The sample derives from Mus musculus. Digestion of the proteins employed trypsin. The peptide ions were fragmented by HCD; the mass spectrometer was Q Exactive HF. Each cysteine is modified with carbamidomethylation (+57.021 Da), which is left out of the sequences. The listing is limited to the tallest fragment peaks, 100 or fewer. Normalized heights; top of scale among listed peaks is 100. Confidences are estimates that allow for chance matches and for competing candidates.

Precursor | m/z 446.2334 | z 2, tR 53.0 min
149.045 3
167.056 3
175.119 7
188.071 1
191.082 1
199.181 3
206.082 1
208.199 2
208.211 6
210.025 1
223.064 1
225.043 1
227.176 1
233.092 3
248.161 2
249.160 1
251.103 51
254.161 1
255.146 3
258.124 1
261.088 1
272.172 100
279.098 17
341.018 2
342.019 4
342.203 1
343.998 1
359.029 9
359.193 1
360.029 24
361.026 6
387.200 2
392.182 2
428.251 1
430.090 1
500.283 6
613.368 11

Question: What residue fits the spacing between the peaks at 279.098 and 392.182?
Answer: The two peaks differ by 113.084; this matches leucine or isoleucine (L/I), residue mass 113.084.

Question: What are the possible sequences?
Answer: DYIIDPR (99%)

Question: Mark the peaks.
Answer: y1 (175.119); y2 (272.172); y3 (387.200); y4 (500.283); y5 (613.368); b2 (279.098); b3 (392.182); y2-H2O (254.161); y2-NH3 (255.146); b2-H2O (261.088); a2 (251.103); int II-CO (199.181); int II (227.176); int IID (342.203)

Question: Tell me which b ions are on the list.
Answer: b2 and b3.

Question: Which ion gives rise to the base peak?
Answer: The annotation at m/z 272.172 is y2, which stands for the last 2 residues (PR), charge 1+.

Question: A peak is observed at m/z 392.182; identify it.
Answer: m/z 392.182 is assigned as b3, that is, the first 3 residues (DYI), charge 1+.